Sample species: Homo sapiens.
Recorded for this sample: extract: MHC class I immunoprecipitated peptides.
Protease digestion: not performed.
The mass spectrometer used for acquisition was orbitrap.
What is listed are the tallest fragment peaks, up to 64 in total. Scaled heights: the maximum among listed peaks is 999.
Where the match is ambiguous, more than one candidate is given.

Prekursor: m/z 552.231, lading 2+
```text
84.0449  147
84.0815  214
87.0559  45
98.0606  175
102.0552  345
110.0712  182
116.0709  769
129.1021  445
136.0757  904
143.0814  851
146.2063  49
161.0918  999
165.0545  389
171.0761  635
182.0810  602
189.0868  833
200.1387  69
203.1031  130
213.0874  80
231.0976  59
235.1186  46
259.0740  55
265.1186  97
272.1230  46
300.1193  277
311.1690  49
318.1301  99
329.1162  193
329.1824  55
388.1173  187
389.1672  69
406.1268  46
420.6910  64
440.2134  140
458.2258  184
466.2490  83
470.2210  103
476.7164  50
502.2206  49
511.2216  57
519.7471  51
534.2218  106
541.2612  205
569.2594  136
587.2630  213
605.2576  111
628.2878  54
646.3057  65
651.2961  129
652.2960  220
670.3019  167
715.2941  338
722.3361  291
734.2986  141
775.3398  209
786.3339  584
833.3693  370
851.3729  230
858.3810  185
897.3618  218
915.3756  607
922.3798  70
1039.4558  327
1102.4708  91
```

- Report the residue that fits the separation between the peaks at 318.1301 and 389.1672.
  The observed gap, 71.0371, agrees with the residue mass of alanine (A), 71.0371.

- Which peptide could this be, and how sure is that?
  STEAKEEM(ox)Y (0.99)

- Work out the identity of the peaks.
  84.0449 imm(E-18), 84.0815 imm(K-17), 102.0552 imm(E), 136.0757 imm(Y), 161.0918 a2, 171.0761 b2-18, 182.0810 y1, 189.0868 b2, 200.1387 int. AK, 203.1031 int. TE-28, 213.0874 int. TE-18, 231.0976 int. TE, 265.1186 y2-64, 300.1193 b3-18, 311.1690 int. EAK-18, 318.1301 b3, 329.1162 y2, 329.1824 int. EAK, 388.1173 int. EEM(ox)-18, 389.1672 b4, 406.1268 int. EEM(ox), 458.2258 int. EAKE, 534.2218 int. KEEM(ox), 628.2878 b6-18, 646.3057 b6, 651.2961 y5-64, 715.2941 y5, 722.3361 y6-64, 775.3398 b7, 786.3339 y6, 851.3729 y7-64, 858.3810 b8-64, 897.3618 y7-18, 915.3756 y7, 922.3798 b8